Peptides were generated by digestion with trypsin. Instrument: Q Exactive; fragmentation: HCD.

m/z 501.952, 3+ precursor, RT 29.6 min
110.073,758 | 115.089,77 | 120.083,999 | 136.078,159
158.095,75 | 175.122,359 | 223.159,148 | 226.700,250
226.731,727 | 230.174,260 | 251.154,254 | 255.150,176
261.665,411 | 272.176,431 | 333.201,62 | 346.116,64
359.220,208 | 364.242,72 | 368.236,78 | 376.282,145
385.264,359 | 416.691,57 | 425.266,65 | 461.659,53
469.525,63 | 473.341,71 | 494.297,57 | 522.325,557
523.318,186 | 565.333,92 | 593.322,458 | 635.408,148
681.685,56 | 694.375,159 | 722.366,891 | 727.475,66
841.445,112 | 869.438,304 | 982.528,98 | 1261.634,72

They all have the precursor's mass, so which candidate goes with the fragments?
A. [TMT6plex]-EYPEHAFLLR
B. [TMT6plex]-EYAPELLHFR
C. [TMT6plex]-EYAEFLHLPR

Candidate C.

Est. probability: 0.99
Peak assignments: 110.073 (immonium H), 120.083 (immonium F), 136.078 (immonium Y), 158.095 (y1-NH3), 175.122 (y1), 223.159 (int(LH-CO)), 230.174 (intact tag), 251.154 (int(LH)), 255.150 (y2-NH3), 261.665 (y4++), 272.176 (y2), 359.220 (b1), 364.242 (int(LHL)), 368.236 (y3-NH3), 385.264 (y3), 522.325 (y4), 565.333 (a3), 593.322 (b3), 635.408 (y5), 694.375 (a4), 722.366 (b4), 841.445 (a5), 869.438 (b5), 982.528 (b6)